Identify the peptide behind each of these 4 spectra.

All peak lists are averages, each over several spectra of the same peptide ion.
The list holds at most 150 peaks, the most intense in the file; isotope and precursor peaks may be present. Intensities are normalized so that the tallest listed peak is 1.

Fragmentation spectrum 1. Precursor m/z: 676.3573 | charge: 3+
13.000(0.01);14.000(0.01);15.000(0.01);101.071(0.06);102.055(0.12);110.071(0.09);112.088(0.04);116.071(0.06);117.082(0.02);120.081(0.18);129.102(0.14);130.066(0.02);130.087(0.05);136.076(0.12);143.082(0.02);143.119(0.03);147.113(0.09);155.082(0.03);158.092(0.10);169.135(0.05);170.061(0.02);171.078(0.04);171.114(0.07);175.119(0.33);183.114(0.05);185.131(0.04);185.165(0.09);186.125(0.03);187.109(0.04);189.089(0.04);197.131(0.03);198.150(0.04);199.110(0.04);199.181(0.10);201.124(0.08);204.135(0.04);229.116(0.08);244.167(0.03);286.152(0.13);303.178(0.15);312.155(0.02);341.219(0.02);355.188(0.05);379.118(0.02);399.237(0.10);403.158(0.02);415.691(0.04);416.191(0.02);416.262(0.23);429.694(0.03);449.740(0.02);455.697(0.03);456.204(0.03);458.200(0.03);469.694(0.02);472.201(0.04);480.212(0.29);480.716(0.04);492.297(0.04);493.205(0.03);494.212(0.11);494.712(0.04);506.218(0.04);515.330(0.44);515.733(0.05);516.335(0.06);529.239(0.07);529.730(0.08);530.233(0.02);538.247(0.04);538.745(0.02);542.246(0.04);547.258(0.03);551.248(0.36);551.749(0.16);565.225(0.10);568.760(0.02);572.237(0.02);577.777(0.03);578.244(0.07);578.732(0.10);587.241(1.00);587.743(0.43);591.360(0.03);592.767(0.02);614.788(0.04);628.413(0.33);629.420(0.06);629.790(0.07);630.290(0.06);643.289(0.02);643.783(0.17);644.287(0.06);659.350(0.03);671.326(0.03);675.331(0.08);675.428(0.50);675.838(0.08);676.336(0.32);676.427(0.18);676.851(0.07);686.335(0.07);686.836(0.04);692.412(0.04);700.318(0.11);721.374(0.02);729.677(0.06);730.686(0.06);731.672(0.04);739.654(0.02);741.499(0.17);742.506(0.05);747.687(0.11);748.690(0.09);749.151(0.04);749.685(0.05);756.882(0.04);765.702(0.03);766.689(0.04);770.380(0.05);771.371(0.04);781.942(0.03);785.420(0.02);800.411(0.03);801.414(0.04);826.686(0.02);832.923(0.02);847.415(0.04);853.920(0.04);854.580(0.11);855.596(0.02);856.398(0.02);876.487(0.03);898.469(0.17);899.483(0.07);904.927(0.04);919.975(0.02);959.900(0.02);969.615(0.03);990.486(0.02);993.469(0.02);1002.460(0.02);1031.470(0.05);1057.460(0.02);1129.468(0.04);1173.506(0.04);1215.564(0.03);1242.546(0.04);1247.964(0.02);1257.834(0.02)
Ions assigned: {"175.119": "y1 +R", "303.178": "y3 +GA", "416.262": "y4 +L", "515.330": "y5 +V", "628.413": "y6 +I", "741.499": "y7 +L", "854.580": "y8 +L", "969.615": "y9 +D", "189.089": "b2 +ST", "158.092": "y1-NH3", "286.152": "y3-NH3", "399.237": "y4-NH3", "659.350": "y12-H2O 2+", "171.078": "b2-H2O", "341.219": "internal VLGA", "101.071": "imm Q", "112.088": "imm R-NH3", "136.076": "imm Y", "516.335": "y5 M+1", "629.420": "y6 M+1", "742.506": "y7 M+1", "855.596": "y8 M+1"}
Best match: STNYILQEADLLIVLGAR + a potassium ion in place of a proton (+37.956 Da) (site open) [0.99]

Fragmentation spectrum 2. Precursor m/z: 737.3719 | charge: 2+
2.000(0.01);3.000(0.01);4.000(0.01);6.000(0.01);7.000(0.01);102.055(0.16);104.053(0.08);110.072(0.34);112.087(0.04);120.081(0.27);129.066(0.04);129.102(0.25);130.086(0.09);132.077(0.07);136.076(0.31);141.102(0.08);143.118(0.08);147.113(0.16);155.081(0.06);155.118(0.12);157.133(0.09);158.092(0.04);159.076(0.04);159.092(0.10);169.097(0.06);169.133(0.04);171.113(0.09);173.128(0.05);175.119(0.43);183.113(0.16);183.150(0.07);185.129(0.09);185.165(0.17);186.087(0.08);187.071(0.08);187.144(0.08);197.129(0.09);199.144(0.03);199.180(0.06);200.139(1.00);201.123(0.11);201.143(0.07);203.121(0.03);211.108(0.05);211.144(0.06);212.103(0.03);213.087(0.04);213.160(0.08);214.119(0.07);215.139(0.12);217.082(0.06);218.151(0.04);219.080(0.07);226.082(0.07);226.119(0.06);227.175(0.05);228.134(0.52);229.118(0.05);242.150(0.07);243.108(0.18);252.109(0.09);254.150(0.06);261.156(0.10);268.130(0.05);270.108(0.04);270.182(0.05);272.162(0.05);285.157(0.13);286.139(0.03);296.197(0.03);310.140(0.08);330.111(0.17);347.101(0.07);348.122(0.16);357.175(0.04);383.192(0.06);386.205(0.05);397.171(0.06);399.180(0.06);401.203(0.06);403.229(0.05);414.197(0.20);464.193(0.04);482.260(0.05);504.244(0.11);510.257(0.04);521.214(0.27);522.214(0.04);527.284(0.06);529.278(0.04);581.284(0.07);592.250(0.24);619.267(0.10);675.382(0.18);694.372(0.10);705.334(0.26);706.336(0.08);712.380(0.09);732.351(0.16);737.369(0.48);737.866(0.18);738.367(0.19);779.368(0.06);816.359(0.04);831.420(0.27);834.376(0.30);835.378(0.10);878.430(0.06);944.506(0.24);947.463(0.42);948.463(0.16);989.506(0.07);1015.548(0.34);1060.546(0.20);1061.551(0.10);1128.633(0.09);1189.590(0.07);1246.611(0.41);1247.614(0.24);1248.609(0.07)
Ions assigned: {"175.119": "y1 +R", "464.193": "y3 +C[Propionamide]D", "521.214": "y4 +G", "592.250": "y5 +A", "705.334": "y6 +L", "834.376": "y7 +E", "947.463": "y8 +L", "1060.546": "y9 +I", "1189.590": "y10 +E", "1246.611": "y11 +G", "228.134": "b2 +NI", "285.157": "b3 +G", "414.197": "b4 +E", "527.284": "b5 +I", "158.092": "y1-NH3", "211.108": "b2-NH3", "268.130": "b3-NH3", "397.171": "b4-NH3", "510.257": "b5-NH3", "200.139": "a2", "386.205": "a4", "737.369": "parent 2+", "242.150": "internal LAG", "347.101": "internal GC[Propionamide]D", "102.055": "imm E", "112.087": "imm R-NH3", "201.143": "a2 M+1", "522.214": "y4 M+1", "706.336": "y6 M+1", "737.866": "parent 2+ M+1", "738.367": "parent 2+ M+2", "835.378": "y7 M+1", "948.463": "y8 M+1", "1061.551": "y9 M+1", "1247.614": "y11 M+1", "1248.609": "y11 M+2"}
Best match: NIGEILELAGC[Propionamide]DR [0.99]

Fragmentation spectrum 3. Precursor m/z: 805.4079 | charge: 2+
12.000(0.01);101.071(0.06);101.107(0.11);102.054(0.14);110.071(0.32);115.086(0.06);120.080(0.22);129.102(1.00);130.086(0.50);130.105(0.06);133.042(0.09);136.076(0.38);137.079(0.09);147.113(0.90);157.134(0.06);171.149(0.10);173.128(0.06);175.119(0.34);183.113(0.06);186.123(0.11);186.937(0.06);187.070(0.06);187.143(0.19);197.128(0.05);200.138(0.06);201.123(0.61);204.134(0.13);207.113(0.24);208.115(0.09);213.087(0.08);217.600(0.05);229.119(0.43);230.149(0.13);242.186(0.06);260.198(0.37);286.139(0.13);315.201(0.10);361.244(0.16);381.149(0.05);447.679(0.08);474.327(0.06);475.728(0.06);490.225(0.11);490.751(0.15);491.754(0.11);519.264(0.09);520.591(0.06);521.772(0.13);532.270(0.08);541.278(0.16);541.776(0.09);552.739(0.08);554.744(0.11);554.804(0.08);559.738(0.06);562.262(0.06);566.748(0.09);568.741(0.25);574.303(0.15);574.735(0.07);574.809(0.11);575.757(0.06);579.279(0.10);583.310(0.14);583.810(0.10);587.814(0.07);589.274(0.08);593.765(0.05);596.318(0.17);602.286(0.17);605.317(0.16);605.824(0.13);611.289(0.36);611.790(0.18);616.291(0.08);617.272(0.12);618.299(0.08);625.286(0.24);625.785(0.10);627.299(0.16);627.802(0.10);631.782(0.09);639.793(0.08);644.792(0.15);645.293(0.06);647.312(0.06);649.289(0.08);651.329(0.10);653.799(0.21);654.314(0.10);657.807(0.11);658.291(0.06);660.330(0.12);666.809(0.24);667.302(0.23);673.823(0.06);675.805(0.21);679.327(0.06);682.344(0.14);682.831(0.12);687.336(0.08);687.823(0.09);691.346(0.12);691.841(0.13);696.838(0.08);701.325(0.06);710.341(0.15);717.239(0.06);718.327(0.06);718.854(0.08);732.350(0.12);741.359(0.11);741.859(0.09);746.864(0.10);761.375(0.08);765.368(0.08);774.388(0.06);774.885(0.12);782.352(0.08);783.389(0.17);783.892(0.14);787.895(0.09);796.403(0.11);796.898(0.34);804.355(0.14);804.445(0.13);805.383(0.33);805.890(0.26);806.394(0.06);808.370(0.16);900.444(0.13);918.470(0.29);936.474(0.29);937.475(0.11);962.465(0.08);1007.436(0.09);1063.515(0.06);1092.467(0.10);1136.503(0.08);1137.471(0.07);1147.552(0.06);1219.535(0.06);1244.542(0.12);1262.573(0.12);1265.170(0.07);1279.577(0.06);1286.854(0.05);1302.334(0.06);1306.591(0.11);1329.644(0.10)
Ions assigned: {"147.113": "y1 +K", "260.198": "y2 +L", "361.244": "y3 +T", "474.327": "y4 +L", "490.751": "y8 2+", "554.804": "y9 2+ +K", "605.317": "y10 2+ +T", "691.346": "y12 2+ +GD", "229.119": "b2 +VE", "286.139": "b3 +G", "447.679": "b8 2+", "1007.436": "b9 +L", "1136.503": "b10 +E", "568.741": "b10 2+", "625.286": "b11 2+ +L", "675.805": "b12 2+ +T", "732.350": "b13 2+ +L", "129.102": "y1-H2O", "130.086": "y1-NH3", "242.186": "y2-H2O", "962.465": "y8-H2O", "596.318": "y10-H2O 2+", "654.314": "y11-NH3 2+", "682.344": "y12-H2O 2+", "682.831": "y12-NH3 2+", "746.864": "y13-H2O 2+", "710.341": "b7-NH3", "559.738": "b10-H2O 2+", "616.291": "b11-H2O 2+", "666.809": "b12-H2O 2+", "667.302": "b12-NH3 2+", "201.123": "a2", "796.403": "parent-H2O 2+", "796.898": "parent-NH3 2+", "101.107": "imm K", "102.054": "imm E", "130.105": "y1-H2O M+1", "605.824": "y10 2+ M+1", "625.785": "b11 2+ M+1", "691.841": "y12 2+ M+1"}
Best match: VEGDTKPELELTLK plus a potassium ion in place of a proton (+37.956 Da), site not determined [0.99]

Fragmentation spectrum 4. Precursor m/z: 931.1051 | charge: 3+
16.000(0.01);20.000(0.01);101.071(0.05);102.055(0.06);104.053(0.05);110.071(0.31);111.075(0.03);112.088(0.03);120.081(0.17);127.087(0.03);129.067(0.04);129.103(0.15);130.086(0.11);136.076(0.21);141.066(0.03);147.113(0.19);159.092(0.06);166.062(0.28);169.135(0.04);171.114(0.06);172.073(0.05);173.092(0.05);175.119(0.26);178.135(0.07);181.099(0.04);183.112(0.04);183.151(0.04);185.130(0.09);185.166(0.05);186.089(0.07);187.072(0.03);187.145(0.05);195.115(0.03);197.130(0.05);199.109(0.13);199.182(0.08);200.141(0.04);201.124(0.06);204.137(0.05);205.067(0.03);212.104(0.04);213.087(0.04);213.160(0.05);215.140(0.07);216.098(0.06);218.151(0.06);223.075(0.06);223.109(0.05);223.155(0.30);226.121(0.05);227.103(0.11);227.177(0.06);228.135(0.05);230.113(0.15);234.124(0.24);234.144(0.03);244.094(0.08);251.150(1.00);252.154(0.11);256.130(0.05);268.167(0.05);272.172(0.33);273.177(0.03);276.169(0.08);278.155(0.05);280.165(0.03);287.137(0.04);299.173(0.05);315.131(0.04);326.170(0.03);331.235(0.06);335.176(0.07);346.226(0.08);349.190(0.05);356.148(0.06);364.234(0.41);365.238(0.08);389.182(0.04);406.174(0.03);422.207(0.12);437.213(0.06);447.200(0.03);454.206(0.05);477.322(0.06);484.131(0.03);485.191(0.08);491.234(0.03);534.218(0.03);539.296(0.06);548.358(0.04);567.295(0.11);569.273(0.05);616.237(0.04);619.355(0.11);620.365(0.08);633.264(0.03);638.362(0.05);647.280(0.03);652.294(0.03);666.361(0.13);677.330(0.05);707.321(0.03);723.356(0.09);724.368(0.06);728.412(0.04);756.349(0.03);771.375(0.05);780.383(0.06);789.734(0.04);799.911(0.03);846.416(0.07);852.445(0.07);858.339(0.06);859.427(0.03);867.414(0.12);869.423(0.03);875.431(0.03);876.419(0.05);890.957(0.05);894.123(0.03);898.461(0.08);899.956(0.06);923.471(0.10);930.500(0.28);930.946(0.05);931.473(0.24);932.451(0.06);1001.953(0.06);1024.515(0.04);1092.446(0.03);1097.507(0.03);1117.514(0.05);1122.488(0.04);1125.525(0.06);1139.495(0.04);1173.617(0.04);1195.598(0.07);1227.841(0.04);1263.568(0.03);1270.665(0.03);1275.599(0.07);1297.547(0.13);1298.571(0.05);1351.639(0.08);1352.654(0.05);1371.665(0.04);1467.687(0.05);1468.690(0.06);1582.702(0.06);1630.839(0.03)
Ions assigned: {"147.113": "y1 +K", "278.155": "y2 +M", "335.176": "y3 +G", "422.207": "y4 +S", "569.273": "y5 +F", "723.356": "y7 +PG", "780.383": "y8 +G", "867.414": "y9 +S", "1117.514": "y11 +SY", "1275.599": "y13 +SA", "1582.702": "y16 +D[Cation:Na]GI", "1122.488": "y22 2+", "251.150": "b2 +LH", "364.234": "b3 +L", "477.322": "b4 +I", "548.358": "b5 +A", "129.103": "y1-H2O", "130.086": "y1-NH3", "1371.665": "y14-NH3", "346.226": "b3-H2O", "223.155": "a2", "212.104": "internal GPG", "256.130": "internal PGT", "299.173": "internal IAN", "315.131": "internal ANE", "389.182": "internal PGFS", "102.055": "imm E", "104.053": "imm M", "110.071": "imm H", "120.081": "imm F", "136.076": "imm Y", "111.075": "imm H M+1", "252.154": "b2 M+1", "365.238": "b3 M+1", "724.368": "y7 M+1"}
Best match: LHLIANEPGTYDGISASYSGPGFSGMK with a sodium ion in place of a proton (+21.982 Da) (unlocalised) [0.99]

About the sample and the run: Sample: Escherichia coli. Fragmentation was carried out by HCD.